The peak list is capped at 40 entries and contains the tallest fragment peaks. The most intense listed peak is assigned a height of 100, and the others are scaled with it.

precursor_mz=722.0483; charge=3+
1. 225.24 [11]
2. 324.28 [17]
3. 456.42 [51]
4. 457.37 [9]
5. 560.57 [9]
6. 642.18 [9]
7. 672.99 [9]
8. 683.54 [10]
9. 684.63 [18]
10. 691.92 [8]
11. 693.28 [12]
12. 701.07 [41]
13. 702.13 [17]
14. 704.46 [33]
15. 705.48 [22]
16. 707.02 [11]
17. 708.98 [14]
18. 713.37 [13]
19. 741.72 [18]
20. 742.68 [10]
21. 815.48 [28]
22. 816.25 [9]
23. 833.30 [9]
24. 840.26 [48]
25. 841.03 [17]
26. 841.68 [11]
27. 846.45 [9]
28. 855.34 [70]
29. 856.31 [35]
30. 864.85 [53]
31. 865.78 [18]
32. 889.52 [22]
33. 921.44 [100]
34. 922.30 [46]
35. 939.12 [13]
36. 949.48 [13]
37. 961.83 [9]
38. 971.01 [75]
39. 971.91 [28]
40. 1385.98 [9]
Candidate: SHVIVM(+15.99)GATNRPNSIDPALR
Certainty: fairly high
Mods: oxidation on M6
Calculated monoisotopic mass: 2163.1219 Da
Precursor error: +0.6 ppm
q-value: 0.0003
Precursor neutral mass: 2163.123 Da
Residues whose order the peaks leave open: V5-M6, A8-S14, I15-D16, P17-A18, L19-R20
Peak labels: b2 at 225.24, b3 at 324.28, y4 at 456.42, y4 M+1 at 457.37, b6 at 683.54, y6 at 684.63, y19³⁺ at 693.28, y13²⁺ at 713.37, y14²⁺ at 741.72, b16²⁺ at 855.34, y16²⁺ at 864.85, y17²⁺ at 921.44, b18²⁺ at 939.12, y18-H2O²⁺ at 961.83, y18²⁺ at 971.01

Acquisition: Species: Selaginella moellendorffii. Enzymatic digestion was performed using trypsin. The instrument in this experiment was Orbitrap Fusion Lumos. Low-resolution MS/MS; allow 0.5 m/z on fragment masses.